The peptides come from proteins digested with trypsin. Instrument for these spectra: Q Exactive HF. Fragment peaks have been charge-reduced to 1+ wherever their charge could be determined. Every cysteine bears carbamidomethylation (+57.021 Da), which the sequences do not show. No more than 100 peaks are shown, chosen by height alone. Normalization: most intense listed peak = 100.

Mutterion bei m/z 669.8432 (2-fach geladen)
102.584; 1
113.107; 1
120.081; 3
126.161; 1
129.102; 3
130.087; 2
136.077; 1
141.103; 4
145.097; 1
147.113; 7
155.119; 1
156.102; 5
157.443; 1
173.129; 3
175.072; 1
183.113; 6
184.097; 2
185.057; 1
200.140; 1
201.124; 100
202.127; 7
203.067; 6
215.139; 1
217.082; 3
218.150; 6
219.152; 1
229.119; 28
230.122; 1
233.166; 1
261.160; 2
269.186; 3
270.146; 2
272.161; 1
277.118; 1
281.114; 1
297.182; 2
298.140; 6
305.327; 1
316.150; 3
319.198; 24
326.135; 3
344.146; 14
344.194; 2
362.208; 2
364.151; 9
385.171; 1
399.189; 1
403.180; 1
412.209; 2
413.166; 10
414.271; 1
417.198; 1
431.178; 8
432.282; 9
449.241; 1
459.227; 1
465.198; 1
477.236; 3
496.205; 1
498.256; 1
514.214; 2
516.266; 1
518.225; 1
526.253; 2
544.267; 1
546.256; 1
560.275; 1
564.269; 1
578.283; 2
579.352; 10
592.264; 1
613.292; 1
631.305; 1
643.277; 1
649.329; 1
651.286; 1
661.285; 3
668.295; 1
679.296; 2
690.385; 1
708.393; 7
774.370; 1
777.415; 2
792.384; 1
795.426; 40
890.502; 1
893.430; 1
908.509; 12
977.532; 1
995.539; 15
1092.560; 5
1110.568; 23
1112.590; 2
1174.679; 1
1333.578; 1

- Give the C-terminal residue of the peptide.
  Residue: lysine (K).

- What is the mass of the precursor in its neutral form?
  Applying (m/z − 1.00728) × 2 yields 1337.672 Da.

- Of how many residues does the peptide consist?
  12 residues long.

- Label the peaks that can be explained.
  y(1) at 147.113 | y(2) at 218.150 | y(3) at 319.198 | y(4) at 432.282 | y(5) at 579.352 | y(6) at 708.393 | y(7) at 795.426 | y(8) at 908.509 | y(9) at 995.539 | y(10) at 1110.568 | b(2) at 229.119 | b(3) at 344.146 | b(4) at 431.178 | b(5) at 544.267 | y(1)-H2O at 129.102 | y(1)-NH3 at 130.087 | y(2)-H2O at 200.140 | y(4)-H2O at 414.271 | y(6)-H2O at 690.385 | y(7)-H2O at 777.415 | y(8)-H2O at 890.502 | y(9)-H2O at 977.532 | y(10)-H2O at 1092.560 | b(3)-H2O at 326.135 | b(4)-H2O at 413.166 | b(5)-H2O at 526.253 | a(2) at 201.124 | a(3) at 316.150 | a(4) at 403.180 | a(5) at 516.266 | internal DS-CO at 175.072 | internal DS-H2O at 185.057 | internal DS at 203.067 | internal IT at 215.139 | internal SE at 217.082 | internal FI-CO at 233.166 | internal FI at 261.160 | internal EF at 277.118 | internal FIT at 362.208 | internal SEF at 364.151 | internal SLSE at 417.198 | internal LSEF at 477.236 | imm F at 120.081 | a(2) iso1 at 202.127 | y(2) iso1 at 219.152 | b(2) iso1 at 230.122

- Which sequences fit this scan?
  - DLDSLSEFITAK - 0.99